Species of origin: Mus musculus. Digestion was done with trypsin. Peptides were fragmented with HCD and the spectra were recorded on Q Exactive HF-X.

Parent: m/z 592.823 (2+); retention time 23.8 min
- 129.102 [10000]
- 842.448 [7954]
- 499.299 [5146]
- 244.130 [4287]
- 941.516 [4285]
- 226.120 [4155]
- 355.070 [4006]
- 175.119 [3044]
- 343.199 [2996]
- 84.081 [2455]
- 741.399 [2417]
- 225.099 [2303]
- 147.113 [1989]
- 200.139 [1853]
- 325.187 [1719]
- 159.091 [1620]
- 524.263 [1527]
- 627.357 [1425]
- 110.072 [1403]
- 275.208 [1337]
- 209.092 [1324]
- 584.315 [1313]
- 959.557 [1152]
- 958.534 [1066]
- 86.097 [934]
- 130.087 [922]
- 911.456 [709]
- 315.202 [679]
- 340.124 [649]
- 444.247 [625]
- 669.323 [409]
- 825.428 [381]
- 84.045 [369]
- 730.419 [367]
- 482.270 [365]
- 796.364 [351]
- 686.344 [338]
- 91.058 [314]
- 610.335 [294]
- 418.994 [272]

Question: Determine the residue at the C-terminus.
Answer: Arginine (R).

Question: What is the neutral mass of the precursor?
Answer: By the relation M = (m/z − 1.00728) × 2, M is 1183.631 Da.

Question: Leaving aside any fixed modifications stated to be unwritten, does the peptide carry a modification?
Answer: No, there is none to report.

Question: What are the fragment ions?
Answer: 84.045 is immonium Q-NH3, 84.081 is immonium K-NH3, 86.097 is immonium L/I, 175.119 is y1, 226.120 is b2-H2O, 244.130 is b2, 315.202 is a3, 325.187 is b3-H2O, 343.199 is b3, 444.247 is b4, 482.270 is y5-NH3, 499.299 is y5, 584.315 is precursor-NH3^2, 610.335 is y6-NH3, 627.357 is y6, 669.323 is b6-NH3, 686.344 is b6, 741.399 is y7, 825.428 is y8-NH3, 842.448 is y8, 941.516 is y9

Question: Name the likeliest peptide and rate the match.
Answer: DKVTNQPLGGR
Match confidence: 99%
Runners-up: n/a

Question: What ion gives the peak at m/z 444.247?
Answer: m/z 444.247: b4, the first 4 residues (DKVT), charge 1+.

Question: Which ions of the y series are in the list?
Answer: y1, y5, y6, y7, y8 and y9.

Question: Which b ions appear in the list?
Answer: b2, b3, b4 and b6.

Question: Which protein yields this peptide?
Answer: DNA-directed RNA polymerase I subunit RPA2 (Polr1b, P70700), residues 1019 to 1029.